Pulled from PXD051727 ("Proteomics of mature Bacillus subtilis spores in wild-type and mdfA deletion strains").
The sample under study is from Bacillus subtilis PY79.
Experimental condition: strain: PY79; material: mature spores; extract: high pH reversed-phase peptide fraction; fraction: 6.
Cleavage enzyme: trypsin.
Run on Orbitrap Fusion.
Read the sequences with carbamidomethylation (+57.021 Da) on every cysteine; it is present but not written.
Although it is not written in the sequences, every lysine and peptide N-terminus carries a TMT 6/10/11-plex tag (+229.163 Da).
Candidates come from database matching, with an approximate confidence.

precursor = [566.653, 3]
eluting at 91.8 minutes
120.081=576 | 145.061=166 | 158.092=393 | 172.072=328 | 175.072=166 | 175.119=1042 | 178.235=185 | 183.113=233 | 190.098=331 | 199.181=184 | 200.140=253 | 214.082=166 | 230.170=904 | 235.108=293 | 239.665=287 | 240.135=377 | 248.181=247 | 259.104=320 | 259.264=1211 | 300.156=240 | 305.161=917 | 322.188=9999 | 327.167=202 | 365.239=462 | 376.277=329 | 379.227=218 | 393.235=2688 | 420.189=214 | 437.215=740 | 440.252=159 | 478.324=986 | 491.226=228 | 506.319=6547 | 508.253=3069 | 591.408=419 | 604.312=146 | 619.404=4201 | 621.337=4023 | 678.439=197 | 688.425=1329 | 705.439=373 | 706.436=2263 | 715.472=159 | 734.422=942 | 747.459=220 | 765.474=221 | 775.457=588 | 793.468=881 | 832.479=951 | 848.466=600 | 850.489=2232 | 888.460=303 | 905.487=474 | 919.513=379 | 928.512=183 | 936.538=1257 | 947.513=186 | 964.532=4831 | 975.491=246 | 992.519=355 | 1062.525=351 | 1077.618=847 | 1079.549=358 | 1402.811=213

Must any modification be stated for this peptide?
No modifications to list.

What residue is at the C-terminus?
Arginine, i.e. R.

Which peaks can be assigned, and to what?
| m/z | ion |
|---|---|
| 175.119 | y1 +R |
| 322.188 | y2 +F |
| 437.215 | y3 +D |
| 508.253 | y4 +A |
| 621.337 | y5 +L |
| 734.422 | y6 +L |
| 848.466 | y7 +N |
| 905.487 | y8 +G |
| 992.519 | y9 +S |
| 1079.549 | y10 +S |
| 393.235 | b1 +Y |
| 506.319 | b2 +I |
| 619.404 | b3 +I |
| 706.436 | b4 +S |
| 793.468 | b5 +S |
| 850.489 | b6 +G |
| 964.532 | b7 +N |
| 1077.618 | b8 +L |
| 158.092 | y1-NH3 |
| 305.161 | y2-NH3 |
| 420.189 | y3-NH3 |
| 491.226 | y4-NH3 |
| 604.312 | y5-NH3 |
| 888.460 | y8-NH3 |
| 975.491 | y9-NH3 |
| 1062.525 | y10-NH3 |
| 688.425 | b4-H2O |
| 775.457 | b5-H2O |
| 832.479 | b6-H2O |
| 947.513 | b7-NH3 |
| 365.239 | a1 |
| 478.324 | a2 |
| 591.408 | a3 |
| 678.439 | a4 |
| 765.474 | a5 |
| 936.538 | a7 |
| 145.061 | int. SG |
| 172.072 | int. GN |
| 175.072 | int. SS |
| 259.104 | int. SGN |
| 300.156 | int. LAD |
| 120.081 | F immonium |
| 230.170 | intact tag |

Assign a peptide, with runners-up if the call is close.
YIISSGNLLADFR, probability 0.99